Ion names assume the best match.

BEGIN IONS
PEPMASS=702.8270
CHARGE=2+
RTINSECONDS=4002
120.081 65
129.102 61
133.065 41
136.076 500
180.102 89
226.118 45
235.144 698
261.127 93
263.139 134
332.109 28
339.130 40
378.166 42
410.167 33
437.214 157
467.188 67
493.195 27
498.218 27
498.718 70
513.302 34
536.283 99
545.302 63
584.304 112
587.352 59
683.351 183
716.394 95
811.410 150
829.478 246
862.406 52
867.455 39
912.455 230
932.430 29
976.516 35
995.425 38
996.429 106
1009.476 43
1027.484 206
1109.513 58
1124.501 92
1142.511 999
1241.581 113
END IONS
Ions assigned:
  437.21 y(3)
  536.28 y(4)
  683.35 y(5)
  811.41 y(6)
  912.46 y(7)
  1027.48 y(8)
  1142.51 y(9)
  1241.58 y(10)
  263.14 b(2)
  378.17 b(3)
  493.20 b(4)
  1009.48 y(8)-H2O
  1124.50 y(9)-H2O
  235.14 a(2)
  332.11 internal DDT
  120.08 immonium F
  136.08 immonium Y
Candidates, best first:
1. YVDDTQFVRFD | confident, 99%
Modifications: none
Chemical formula: C64H89N15O21
Precursor mass error: +2.6 ppm
Intensity explained: 71%
Bond coverage: 8 of 10
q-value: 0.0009
Measured neutral mass: 1403.639 Da

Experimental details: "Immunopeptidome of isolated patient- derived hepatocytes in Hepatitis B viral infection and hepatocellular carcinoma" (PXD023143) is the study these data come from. Material from Homo sapiens was analysed. Recorded for this sample: extract: HLA-I bound peptides (immunoprecipitation). The workflow contained no protease digestion step. Instrument used: Orbitrap Fusion Lumos. Fragmentation used: HCD.